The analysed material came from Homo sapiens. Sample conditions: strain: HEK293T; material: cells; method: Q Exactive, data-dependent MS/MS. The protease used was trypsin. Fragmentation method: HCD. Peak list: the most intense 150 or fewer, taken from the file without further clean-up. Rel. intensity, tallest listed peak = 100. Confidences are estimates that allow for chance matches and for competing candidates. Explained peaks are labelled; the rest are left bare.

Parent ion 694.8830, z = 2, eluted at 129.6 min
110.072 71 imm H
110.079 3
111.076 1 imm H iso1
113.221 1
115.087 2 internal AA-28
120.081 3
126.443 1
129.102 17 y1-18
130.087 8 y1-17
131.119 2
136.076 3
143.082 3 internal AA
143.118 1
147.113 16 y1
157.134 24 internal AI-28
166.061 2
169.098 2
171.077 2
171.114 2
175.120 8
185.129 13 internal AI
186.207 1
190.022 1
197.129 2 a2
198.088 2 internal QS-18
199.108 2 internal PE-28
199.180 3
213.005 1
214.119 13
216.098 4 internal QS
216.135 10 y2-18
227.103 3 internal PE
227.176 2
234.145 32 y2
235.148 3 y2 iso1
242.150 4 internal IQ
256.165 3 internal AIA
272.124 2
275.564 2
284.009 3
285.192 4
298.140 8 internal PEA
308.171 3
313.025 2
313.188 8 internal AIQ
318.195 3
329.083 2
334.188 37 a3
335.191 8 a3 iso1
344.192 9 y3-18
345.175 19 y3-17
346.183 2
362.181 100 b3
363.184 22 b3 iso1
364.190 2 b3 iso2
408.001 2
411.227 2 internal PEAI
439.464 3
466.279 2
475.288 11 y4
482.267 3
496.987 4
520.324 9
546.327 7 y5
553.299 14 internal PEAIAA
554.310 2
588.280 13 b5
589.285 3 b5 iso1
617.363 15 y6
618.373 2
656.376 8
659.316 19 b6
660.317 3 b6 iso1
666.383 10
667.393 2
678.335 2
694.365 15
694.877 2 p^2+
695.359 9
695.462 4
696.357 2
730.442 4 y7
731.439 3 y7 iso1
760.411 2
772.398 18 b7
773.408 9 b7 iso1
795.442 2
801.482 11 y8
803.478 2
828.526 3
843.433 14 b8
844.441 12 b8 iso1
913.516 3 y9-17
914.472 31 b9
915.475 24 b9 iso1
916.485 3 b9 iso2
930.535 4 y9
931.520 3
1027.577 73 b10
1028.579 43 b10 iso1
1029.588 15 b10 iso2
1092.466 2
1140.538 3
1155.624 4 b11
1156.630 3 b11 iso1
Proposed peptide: [Gln->pyro-Glu]-QLHPEAIAAIQSK
Estimated confidence: 99%
Modifications: cyclisation to pyroglutamate on the N-terminus | Elemental formula: C62H101N17O19 | Calculated mass: 1387.7460 Da | Backbone bonds with an ion: 10 of 12 | Taxon: Homo sapiens | Measured neutral mass: 1387.751 Da | Order not shown by the fragments: Q1-H3